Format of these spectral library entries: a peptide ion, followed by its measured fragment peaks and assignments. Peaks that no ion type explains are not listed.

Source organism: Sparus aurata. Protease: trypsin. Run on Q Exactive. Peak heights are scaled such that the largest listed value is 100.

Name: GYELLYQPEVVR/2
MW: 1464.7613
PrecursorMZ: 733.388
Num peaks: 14
136.076 51 immonium Y
175.118 27 y1
193.097 72 a2
221.092 68 b2
274.187 16 y2
326.170 22 internal PEV
350.134 40 b3
463.220 23 b4
599.349 100 y5
710.381 15 y6-NH3
727.409 37 y6
890.469 85 y7
1003.553 40 y8
1116.629 20 y9
Chance of being right: 0.99

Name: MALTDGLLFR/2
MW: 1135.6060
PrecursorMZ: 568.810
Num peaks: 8
86.097 100 immonium L/I
104.053 16 immonium M
175.089 28 a2
175.119 16 y1
203.085 29 b2
605.371 18 y5
720.401 18 y6
821.454 21 y7
Chance of being right: 0.99

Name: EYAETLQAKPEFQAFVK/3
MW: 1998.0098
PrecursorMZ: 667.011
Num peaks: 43
147.113 17 y1
173.092 10 internal AE-CO
187.144 18 internal TL-CO
200.102 8 internal QA
200.139 8 internal AK
201.087 37 internal AE
215.139 7 internal TL
219.112 5 internal AF
227.103 13 internal PE
242.149 13 internal LQ
246.181 11 y2
265.118 69 a2
275.102 16 b2-H2O
284.123 11 internal AET-H2O
293.113 12 b2
302.134 17 internal AET
313.187 8 internal LQA
343.197 17 internal TLQ
346.139 16 b3-H2O
374.171 8 internal PEF
393.249 7 y3
414.233 5 internal TLQA
464.286 10 y4
483.258 10 y8++
502.229 9 internal PEFQ
573.266 10 internal PEFQA
576.231 6 b5-H2O
592.344 8 y5
638.343 13 y11-NH3++
646.851 9 y11++
703.393 9 y12++
703.894 9 y12++ isotope
720.334 14 internal PEFQAF
739.416 16 y6
753.918 14 y13++
754.419 22 y13++ isotope
818.435 10 y14++
853.956 9 y15++
947.495 9 y8-H2O
965.508 100 y8
1093.601 14 y9
1164.640 18 y10
1275.680 6 y11-NH3
Chance of being right: 0.99